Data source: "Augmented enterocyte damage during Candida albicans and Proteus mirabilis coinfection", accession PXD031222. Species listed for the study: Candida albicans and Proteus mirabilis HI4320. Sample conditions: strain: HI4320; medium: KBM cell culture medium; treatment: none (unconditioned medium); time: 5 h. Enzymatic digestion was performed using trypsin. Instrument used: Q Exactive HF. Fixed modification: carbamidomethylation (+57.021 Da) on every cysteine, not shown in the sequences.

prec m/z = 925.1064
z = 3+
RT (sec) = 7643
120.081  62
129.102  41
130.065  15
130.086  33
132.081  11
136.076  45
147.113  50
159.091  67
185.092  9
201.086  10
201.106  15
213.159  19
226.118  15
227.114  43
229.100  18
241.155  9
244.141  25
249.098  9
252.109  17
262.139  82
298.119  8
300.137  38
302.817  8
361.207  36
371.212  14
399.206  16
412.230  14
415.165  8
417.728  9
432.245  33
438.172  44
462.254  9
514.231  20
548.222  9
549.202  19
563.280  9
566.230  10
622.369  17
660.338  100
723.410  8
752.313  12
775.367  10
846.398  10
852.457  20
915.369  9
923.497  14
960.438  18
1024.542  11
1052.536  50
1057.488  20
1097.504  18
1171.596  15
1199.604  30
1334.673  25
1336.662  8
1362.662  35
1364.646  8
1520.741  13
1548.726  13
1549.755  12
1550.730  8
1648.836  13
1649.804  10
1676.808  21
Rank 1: SRPAPITEAEFYWQHNADPMAVDK [0.99]
Modifications: none | Formula: C124H181N33O38S | Error: +0.3 ppm | Backbone bonds with an ion: 19 of 23 | Protein: Transaldolase (tal, B4F2V2) | Protein positions: 271-294 | Protein's organism: Proteus mirabilis | Neutral mass: 2772.297 Da
Annotated peaks: 660.338 = y6, 262.139 = y2, 159.091 = Imm-W, 120.081 = Imm-F, 147.113 = y1, 1052.536 = b10, 136.076 = Imm-Y, 438.172 = HNAD internal, 227.114 = b2-NH3, 129.102 = y1-H2O, 300.137 = PMA internal, 361.207 = y3, 1362.662 = b12, 130.086 = y1-NH3, 432.245 = y4, 1199.604 = b11, 1334.673 = a12, 244.141 = b2, 1676.808 = b14, 514.231 = PMAVD internal, 1057.488 = b18 2+, 852.457 = b8, 960.438 = y9, 229.100 = PM internal, 1097.504 = y10, 252.109 = HN internal, 622.369 = b6, 399.206 = PMAV internal, 201.106 = PM-CO internal, 923.497 = b9, 412.230 = b4, 1024.542 = a10, 775.367 = y7, 201.086 = EA internal, 846.398 = y8, 417.728 = b8-H2O 2+, 563.280 = y5, 462.254 = b9 2+, 723.410 = b7, 415.165 = ADPM internal